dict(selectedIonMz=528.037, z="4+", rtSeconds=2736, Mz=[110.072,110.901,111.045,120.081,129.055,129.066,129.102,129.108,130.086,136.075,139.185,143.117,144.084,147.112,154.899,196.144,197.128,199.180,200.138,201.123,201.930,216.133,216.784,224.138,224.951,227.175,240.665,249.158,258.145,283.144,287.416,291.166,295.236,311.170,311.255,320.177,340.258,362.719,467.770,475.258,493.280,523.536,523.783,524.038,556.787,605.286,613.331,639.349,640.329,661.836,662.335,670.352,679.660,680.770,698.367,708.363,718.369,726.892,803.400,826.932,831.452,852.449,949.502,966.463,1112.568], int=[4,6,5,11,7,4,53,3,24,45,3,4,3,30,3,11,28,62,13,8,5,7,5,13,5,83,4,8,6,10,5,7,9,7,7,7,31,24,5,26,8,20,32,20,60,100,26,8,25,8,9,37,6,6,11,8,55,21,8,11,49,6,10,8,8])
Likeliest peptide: QLSKAEINLYLQREFEK
ID confidence: confident, 99%
Other possibilities: none
Molecular formula: C95H153N25O29
Explained intensity: 48%
Backbone bonds with an ion: 8 of 16
Protein: Peptidyl-prolyl cis-trans isomerase FKBP7 (FKBP7, Q9Y680)
Taxon: Homo sapiens
Order not shown by the fragments: Q1-K4, A5-E6, L11-Q12, R13-E16
Fragment ions: y1 +K 147.11; y5 708.36; y7 +LQ 949.50; y7(2+) 475.26; y8 +Y 1112.57; y8(2+) 556.79; y9(2+) +L 613.33; y10(2+) +N 670.35; y11(2+) +I 726.89; y13(2+) +AE 826.93; y1-H2O 129.10; y1-NH3 130.09; y2-H2O 258.15; y10-NH3(2+) 661.84; b2-H2O 224.14; b3-H2O 311.17; b6-H2O 639.35; b6-NH3 640.33; b6-H2O(2+) 320.18; precursor-H2O(4+) 523.54; precursor-NH3(4+) 523.78; internal KA 200.14; internal LS 201.12; internal SK 216.13; immonium F 120.08; immonium Y 136.08; precursor-NH3(4+) isotope 524.04; y10-NH3(2+) isotope 662.34

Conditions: Sampled organism(s): Homo sapiens. Protease for the digest: trypsin. Acquired with HCD fragmentation.